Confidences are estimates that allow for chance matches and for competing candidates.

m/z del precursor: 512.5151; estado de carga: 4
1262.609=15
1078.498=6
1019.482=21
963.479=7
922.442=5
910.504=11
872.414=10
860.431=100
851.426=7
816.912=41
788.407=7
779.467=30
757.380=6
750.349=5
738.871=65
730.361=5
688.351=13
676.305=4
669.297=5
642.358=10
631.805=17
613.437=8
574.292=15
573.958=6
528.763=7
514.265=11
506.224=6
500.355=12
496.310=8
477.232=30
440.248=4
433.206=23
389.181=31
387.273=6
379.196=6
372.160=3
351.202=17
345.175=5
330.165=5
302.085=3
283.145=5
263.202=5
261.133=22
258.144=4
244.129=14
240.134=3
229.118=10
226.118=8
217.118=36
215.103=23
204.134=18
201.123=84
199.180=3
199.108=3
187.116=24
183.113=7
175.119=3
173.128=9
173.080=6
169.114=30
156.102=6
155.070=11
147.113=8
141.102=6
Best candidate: VDISGVTLDKFDDKYFGK, 0.99
Modified residues: none | Formula: C94H143N21O30 | Theoretical neutral mass: 2046.0310 Da | Bond coverage: 16 of 17 | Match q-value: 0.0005 | Stretches of unproven order: V1-D2
Peak labels:
| m/z | ion |
|---|---|
| 147.11 | y1 |
| 204.13 | y2 |
| 351.20 | y3 |
| 514.27 | y4 |
| 642.36 | y5 |
| 757.38 | y6 |
| 379.20 | y6^2+ |
| 872.41 | y7 |
| 1019.48 | y8 |
| 574.29 | y9^2+ |
| 1262.61 | y10 |
| 631.81 | y10^2+ |
| 688.35 | y11^2+ |
| 738.87 | y12^2+ |
| 788.41 | y13^2+ |
| 816.91 | y14^2+ |
| 860.43 | y15^2+ |
| 573.96 | y15^3+ |
| 215.10 | b2 |
| 730.36 | y12-NH3^2+ |
| 851.43 | y15-H2O^2+ |
| 173.13 | int(IS-CO) |
| 183.11 | int(IS-H2O) |
| 201.12 | int(IS) |
| 229.12 | int(DI) |
| 240.13 | int(ISG-H2O) |
| 244.13 | int(DK) |
| 258.14 | int(ISG) |
| 330.17 | int(TLD) |
| 345.18 | int(SGVT) |
| 506.22 | int(DKFD) |

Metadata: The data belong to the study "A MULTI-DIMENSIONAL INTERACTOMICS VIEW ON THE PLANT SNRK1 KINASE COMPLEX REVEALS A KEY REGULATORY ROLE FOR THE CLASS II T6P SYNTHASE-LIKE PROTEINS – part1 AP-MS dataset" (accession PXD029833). organism=Arabidopsis thaliana. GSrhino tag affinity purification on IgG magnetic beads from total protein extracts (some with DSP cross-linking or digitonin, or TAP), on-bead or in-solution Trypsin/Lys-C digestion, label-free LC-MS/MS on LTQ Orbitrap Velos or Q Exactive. Proteolytic enzyme: trypsin.